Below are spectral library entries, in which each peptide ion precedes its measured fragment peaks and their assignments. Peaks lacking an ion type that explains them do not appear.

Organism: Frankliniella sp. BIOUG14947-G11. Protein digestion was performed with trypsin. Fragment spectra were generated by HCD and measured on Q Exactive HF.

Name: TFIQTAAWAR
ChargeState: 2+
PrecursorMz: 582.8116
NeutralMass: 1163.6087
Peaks
(120.081, 2086) immonium F
(175.118, 953) y(1)
(221.128, 9687) a(2)
(242.149, 1825) int(IQ)
(249.123, 7680) b(2)
(362.207, 685) b(3)
(393.205, 660) y(7)-H2O++
(432.233, 878) y(3)
(503.272, 1942) y(4)
(574.309, 2900) y(5)
(675.356, 7499) y(6)
(785.403, 821) y(7)-H2O
(786.392, 1653) y(7)-NH3
(803.413, 9999) y(7)
(898.485, 651) y(8)-H2O
(916.497, 5644) y(8)
Probability: 99%

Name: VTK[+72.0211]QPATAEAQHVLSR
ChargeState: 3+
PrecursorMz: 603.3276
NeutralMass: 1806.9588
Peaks
(110.071, 811) immonium H
(141.102, 510) int(PA-CO)
(169.097, 752) int(PA)
(173.092, 372) int(AT)
(173.128, 2963) a(2)
(175.118, 424) y(1)
(201.123, 878) b(2)
(262.150, 584) y(2)
(284.159, 355) int(TK[+72.0211]-H2O)
(302.170, 960) int(TK[+72.0211])
(329.182, 2767) int(K[+72.0211]Q)
(373.169, 308) int(ATAE)
(375.234, 755) y(3)
(383.228, 2889) b(3)-H2O
(401.239, 414) b(3)
(405.733, 331) y(7)++
(430.229, 933) int(TK[+72.0211]Q)
(470.223, 306) int(PATAE)
(470.257, 352) y(8)++
(474.301, 650) y(4)
(505.771, 396) y(9)++
(529.297, 492) b(4)
(536.621, 568) y(14)+++
(556.295, 1559) y(10)++
(591.814, 619) y(11)++
(611.358, 1479) y(5)
(631.335, 1051) y(12)-H2O++
(640.340, 9999) y(12)++
(695.364, 3387) y(13)-H2O++
(695.857, 3774) y(13)-NH3++
(704.373, 567) y(13)++
(739.419, 829) y(6)
(795.917, 332) y(14)-NH3++
(804.421, 380) y(14)++
(810.455, 1238) y(7)
(854.950, 406) y(15)++
(939.496, 1172) y(8)
(1010.532, 938) y(9)
(1111.579, 969) y(10)
(1182.615, 492) y(11)
(1279.668, 1137) y(12)
Probability: 90%

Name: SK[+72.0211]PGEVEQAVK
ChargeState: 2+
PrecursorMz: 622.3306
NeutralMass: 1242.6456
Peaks
(129.102, 350) y(1)-H2O
(130.086, 152) y(1)-NH3
(147.113, 436) y(1)
(155.081, 235) int(PG)
(201.123, 156) int(EV-CO)
(229.118, 569) int(EV)
(260.160, 414) a(2)
(270.144, 479) b(2)-H2O
(284.124, 223) int(PGE)
(288.155, 3364) b(2)
(383.192, 264) int(PGEV)
(445.277, 284) y(4)
(478.755, 3320) y(9)++
(512.234, 280) int(PGEVE)
(574.318, 296) y(5)
(640.292, 199) int(PGEVEQ)
(673.386, 381) y(6)
(802.426, 191) y(7)
(859.452, 597) y(8)
(938.492, 153) y(9)-H2O
(956.503, 9999) y(9)
Probability: 90%